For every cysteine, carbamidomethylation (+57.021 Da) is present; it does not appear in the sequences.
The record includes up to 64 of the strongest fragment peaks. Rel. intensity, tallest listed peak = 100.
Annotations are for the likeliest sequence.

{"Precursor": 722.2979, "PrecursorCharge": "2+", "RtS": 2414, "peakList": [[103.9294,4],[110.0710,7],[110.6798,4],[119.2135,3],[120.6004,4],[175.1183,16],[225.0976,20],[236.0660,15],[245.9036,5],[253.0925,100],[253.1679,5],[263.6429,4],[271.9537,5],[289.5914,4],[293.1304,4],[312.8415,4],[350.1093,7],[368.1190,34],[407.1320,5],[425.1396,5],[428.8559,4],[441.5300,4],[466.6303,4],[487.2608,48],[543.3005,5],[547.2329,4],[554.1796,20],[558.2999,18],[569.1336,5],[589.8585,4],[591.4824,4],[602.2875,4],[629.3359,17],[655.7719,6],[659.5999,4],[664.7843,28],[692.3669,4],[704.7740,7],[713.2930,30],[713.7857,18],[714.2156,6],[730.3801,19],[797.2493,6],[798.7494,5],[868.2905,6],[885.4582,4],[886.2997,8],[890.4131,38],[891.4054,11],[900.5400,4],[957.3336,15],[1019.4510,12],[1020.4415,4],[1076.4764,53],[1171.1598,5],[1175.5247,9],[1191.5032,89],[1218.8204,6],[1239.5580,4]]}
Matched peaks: y1+ 175.12 | y4+ 487.26 | y5+ 558.30 | y6+ 629.34 | y7+ 730.38 | y8+ 890.41 | y9+ 1019.45 | y10+ 1076.48 | y11+ 1191.50 | y12++ 664.78 | b2+ 253.09 | b3+ 368.12 | b4+ 425.14 | b5+ 554.18 | b6+ 714.22 | b8+ 886.30 | b9+ 957.33 | b2-NH3+ 236.07 | b3-H2O+ 350.11 | b4-H2O+ 407.13 | b7-H2O+ 797.25 | b8-H2O+ 868.29 | a2+ 225.10 | p-H2O++ 713.29 | p-NH3++ 713.79 | imm H 110.07
Proposed peptide: N[Deamidated]HDGECTAAPTNR
Chance of being right: 99%
Precursor error: -2.2 ppm; Share of listed intensity explained: 80%; Bond coverage: 10 of 12; Protein: Nuclear pore complex protein Nup160 (NUP160, Q12769); Position in protein: 1161-1173

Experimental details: Origin (species): Homo sapiens. The proteins had been digested by trypsin. Fragmentation used: HCD.